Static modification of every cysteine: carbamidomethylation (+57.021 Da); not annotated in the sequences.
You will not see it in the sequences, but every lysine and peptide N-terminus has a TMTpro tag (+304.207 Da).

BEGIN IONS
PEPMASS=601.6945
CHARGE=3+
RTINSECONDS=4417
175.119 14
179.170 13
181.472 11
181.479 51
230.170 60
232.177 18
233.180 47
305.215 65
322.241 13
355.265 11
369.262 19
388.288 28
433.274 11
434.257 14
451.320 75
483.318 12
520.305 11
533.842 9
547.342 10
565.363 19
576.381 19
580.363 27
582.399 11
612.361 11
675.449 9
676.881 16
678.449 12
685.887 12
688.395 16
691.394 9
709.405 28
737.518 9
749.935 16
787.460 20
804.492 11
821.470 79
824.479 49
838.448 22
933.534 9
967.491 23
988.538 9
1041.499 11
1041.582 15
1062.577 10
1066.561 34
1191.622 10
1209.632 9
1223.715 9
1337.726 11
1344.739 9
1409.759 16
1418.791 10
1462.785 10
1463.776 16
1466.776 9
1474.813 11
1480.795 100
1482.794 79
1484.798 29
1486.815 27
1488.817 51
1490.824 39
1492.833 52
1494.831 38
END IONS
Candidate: KVEEEEK [0.99]
Mods: only the fixed ones
Formula: C61[13C]21H138N12[15N]6O25
Calculated mass: 1802.0607 Da
Precursor mass error: +0.5 ppm
Matched intensity: 23%
Neutral mass: 1802.062 Da
Residues whose order the peaks leave open: none
Peak identities: whole tag (305.215) | b1++ (369.262) | y1+ (451.320) | b3++ (483.318) | y2+ (580.363) | b5++ (612.361) | b6++ (676.881) | y3-H2O+ (691.394) | y3+ (709.405) | b1+ (737.518) | y4+ (838.448) | y5+ (967.491) | y6+ (1066.561) | b5+ (1223.715)

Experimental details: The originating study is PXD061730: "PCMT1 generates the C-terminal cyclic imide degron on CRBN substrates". Species in the dataset: Homo sapiens and Mus musculus. Experimental condition: run type: fraction series; material: hippocampus; tmt channels: wild type and Crbn knockout mice (4 each); fraction: 14. enzyme=trypsin. Instrument = Orbitrap Eclipse; fragmentation = HCD.